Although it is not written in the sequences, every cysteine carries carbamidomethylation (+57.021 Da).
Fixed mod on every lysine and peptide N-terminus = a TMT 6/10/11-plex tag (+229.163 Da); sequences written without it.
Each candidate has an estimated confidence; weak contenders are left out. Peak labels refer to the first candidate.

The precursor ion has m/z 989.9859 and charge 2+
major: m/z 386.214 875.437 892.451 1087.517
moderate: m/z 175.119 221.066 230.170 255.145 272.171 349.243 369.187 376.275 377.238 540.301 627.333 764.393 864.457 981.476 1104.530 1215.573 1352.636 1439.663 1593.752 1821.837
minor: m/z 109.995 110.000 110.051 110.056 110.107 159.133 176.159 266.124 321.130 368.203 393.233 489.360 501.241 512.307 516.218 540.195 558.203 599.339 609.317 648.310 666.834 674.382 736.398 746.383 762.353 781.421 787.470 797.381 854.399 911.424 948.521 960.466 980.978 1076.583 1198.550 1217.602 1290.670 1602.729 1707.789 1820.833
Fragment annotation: 386.214 [y3], 1087.517 [y9], 892.451 [b5], 875.437 [y7], 230.170 [cleaved tag], 377.238 [b1], 540.301 [b2], 272.171 [y2], 764.393 [b4], 627.333 [b3], 1104.530 [b7], 981.476 [p-NH3++], 1593.752 [b11], 175.119 [y1], 349.243 [a1], 1352.636 [y11], 369.187 [y3-NH3], 255.145 [y2-NH3], 864.457 [a5], 1439.663 [y12], 1215.573 [y10], 512.307 [a2], 736.398 [a4], 1602.729 [y13], 1198.550 [y10-NH3], 980.978 [p-H2O++], 854.399 [b12++], 762.353 [y6], 1707.789 [b12], 746.383 [b4-H2O], 501.241 [y4], 599.339 [a3], 266.124 [int HQ], 797.381 [b11++], 368.203 [y3-H2O], 516.218 [int YSHQ], 648.310 [y5]
Top hit: FYSHQPDLNFDNPR (confidence 99%)
Theoretical neutral mass: 1977.9536 Da | Precursor mass error: +1.8 ppm | Explained intensity: 82% | Cleavages seen: 12 of 13 | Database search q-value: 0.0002 | Protein: maltose alpha-D-glucosyltransferase (treS, A0A6P1ZK20) | Position in protein: 174-187 | Order not shown by the fragments: P6-D7

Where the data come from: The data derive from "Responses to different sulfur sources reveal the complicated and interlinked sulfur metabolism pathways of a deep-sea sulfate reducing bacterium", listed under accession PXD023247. Sample species: Oceanidesulfovibrio marinus. Sample conditions: run type: fraction series; strain: CS1; material: cells. Enzymatic digestion was performed using trypsin. Instrument and fragmentation method: Q Exactive Plus, HCD.